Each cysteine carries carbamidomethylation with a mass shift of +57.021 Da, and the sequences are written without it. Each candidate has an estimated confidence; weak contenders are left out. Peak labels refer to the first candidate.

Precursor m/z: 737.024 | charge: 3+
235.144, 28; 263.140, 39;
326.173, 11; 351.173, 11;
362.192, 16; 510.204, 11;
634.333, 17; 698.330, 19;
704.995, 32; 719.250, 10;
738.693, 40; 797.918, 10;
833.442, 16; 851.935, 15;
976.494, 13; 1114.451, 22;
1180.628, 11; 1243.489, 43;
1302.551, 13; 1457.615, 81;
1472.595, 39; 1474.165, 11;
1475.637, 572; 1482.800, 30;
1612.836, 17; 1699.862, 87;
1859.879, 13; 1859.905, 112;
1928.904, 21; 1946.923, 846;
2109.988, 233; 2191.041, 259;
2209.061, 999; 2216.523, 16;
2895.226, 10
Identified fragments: precursor+ at 2209.061, y17+ at 1946.923, y18+ at 2109.988, y15+ at 1699.862, b2+ at 263.140, a2+ at 235.144, y17-H2O+ at 1928.904, y12++ at 634.333, y14+ at 1612.836, y8+ at 833.442, y16+ at 1859.879, b4+ at 510.204, y11+ at 1180.628, y14-H2O++ at 797.918
Peptide call: VYSCSMK[hydroxyisobutyryl]SYALDKDVASAK (0.40)
Measured neutral mass: 2208.050 Da

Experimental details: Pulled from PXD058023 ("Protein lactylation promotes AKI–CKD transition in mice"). The sample under study is from Mus musculus. Digestion protease: trypsin. For these measurements the instrument was timsTOF Pro. These are deconvoluted peaks, so an ion of higher charge, the precursor included, can appear at its 1+ m/z.